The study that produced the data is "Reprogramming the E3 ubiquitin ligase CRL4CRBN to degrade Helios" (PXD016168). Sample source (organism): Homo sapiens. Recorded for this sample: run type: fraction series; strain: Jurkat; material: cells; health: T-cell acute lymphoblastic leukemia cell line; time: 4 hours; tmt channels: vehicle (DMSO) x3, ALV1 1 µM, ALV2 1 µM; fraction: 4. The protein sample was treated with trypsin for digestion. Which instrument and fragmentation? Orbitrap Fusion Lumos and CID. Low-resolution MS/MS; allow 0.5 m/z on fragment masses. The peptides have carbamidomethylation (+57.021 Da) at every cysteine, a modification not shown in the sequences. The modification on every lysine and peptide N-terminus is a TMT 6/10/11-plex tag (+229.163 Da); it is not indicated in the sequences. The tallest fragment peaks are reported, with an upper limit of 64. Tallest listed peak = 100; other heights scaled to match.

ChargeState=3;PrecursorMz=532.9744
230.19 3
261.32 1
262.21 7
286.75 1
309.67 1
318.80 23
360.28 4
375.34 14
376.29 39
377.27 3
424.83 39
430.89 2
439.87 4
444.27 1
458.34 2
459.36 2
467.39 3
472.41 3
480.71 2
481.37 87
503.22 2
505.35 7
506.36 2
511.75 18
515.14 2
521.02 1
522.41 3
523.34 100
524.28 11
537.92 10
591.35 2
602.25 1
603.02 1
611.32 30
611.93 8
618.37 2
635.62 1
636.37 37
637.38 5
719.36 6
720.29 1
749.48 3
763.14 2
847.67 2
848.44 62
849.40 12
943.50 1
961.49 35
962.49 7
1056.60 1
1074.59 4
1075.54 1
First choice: VDFQELLM(ox)K
Conf.: confident, 99%
Mods: oxidation on M8 | Calculated mass: 1595.8999 Da | Error: +0.9 ppm | Bond coverage: 7 of 8 | From protein: Calcineurin-binding protein cabin-1 (CABIN1, Q9Y6J0) | Residues: 408-416 | Measured neutral mass: 1595.901 Da | Residues the ladder does not order: V1-D2
Peak labels:
  523.34 y2
  481.37 b6++
  848.44 b5
  376.29 y1
  424.83 b5++
  636.37 y3
  961.49 b6
  611.32 b8++
  318.80 y3++
  375.34 y4++
  849.40 b5 isotope
  524.28 y2 isotope
  537.92 b7++
  262.21 y2++
  962.49 b6 isotope
  505.35 y2-H2O
  719.36 b4
  637.38 y3 isotope
  1074.59 b7
  439.87 y5++
  360.28 b4++
  472.41 b6-H2O++
  749.48 y4
  377.27 y1 isotope
  591.35 b3
  506.36 y2-H2O isotope
  720.29 b4 isotope
  1075.54 b7 isotope
  444.27 b2